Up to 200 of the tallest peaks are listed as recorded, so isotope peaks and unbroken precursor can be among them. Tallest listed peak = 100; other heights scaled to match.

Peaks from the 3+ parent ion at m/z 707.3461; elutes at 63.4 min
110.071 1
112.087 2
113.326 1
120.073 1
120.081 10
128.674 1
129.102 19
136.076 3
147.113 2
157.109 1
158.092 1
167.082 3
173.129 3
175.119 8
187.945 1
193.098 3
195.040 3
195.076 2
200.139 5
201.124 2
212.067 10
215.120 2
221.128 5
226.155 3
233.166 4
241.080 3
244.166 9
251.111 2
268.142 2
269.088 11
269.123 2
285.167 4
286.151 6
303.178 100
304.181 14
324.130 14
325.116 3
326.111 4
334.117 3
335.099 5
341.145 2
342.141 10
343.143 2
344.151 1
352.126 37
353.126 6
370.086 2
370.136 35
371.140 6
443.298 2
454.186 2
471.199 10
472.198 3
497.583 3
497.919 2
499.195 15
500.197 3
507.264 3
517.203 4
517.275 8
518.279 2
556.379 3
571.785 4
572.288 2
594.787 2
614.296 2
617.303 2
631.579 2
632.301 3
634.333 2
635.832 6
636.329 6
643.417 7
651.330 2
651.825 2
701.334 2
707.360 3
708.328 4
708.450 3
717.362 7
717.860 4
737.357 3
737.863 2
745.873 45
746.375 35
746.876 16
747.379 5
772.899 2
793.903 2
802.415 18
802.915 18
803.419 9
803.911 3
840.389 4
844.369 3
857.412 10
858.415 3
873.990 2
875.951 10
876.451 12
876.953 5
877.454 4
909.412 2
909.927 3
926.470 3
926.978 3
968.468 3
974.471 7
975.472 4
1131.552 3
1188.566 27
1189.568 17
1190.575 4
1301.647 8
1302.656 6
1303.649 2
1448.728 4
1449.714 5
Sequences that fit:
- ND[Dehydrated]GTFIGYKERPQDVDQR (0.90)
Modifications: dehydration on D2 | Chemical formula: C91H138N28O31 | Monoisotopic mass: 2119.0083 Da | Error: +3.9 ppm | Explained intensity: 67% | Bonds covered: 14 of 17 | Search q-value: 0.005 | Protein's organism: Homo sapiens | Order taken from the database: N1-D2, P12-Q13, V15-D16
Peak identities: 112.087 -> immonium R-NH3, 120.081 -> immonium F, 136.076 -> immonium Y, 157.109 -> y1-H2O, 158.092 -> y1-NH3, 175.119 -> y1, 195.040 -> b2-NH3, 212.067 -> b2, 269.088 -> b3, 285.167 -> y2-H2O, 286.151 -> y2-NH3, 303.178 -> y2, 304.181 -> y2 isotope, 341.145 -> PQD internal, 342.141 -> a4, 343.143 -> a4 isotope, 352.126 -> b4-H2O, 353.126 -> b4-H2O isotope, 370.136 -> b4, 371.140 -> b4 isotope, 499.195 -> b5-H2O, 500.197 -> b5-H2O isotope, 507.264 -> y8++, 517.203 -> b5, 517.275 -> y4, 518.279 -> y4 isotope, 571.785 -> y9++, 572.288 -> y9++ isotope, 614.296 -> y5-H2O, 632.301 -> y5, 635.832 -> y10++, 636.329 -> y10++ isotope, 701.334 -> p-H2O+++, 717.362 -> y11++, 717.860 -> y11++ isotope, 737.357 -> y12-NH3++, 737.863 -> y12-NH3++ isotope, 745.873 -> y12++, 746.375 -> y12++ isotope, 746.876 -> y12++ 2nd isotope, 747.379 -> y12++ 3rd isotope, 793.903 -> y13-NH3++, 802.415 -> y13++, 802.915 -> y13++ isotope, 803.419 -> y13++ 2nd isotope, 840.389 -> y7-NH3, 857.412 -> y7, 858.415 -> y7 isotope, 875.951 -> y14++, 876.451 -> y14++ isotope, 876.953 -> y14++ 2nd isotope, 877.454 -> y14++ 3rd isotope, 926.470 -> y15++, 926.978 -> y15++ isotope

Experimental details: Organism(s): Homo sapiens. The study asks whether arginine methylation directly regulates AKT kinase activity and identifies PRMT5-mediated symmetric dimethylation of AKT1 at R391. For mass spectrometry, HA-AKT1 was expressed in HEK293T cells, immunoprecipitated, gel-purified and digested to map the methylation site. Sample conditions: strain: HEK293T; material: cells; genotype: HA-AKT1 overexpression; time: 48 h post transfection; extract: HA immunoprecipitation, AKT1 gel band. Cleavage enzyme: trypsin. Spectra from Orbitrap Fusion Lumos, fragmentation method HCD.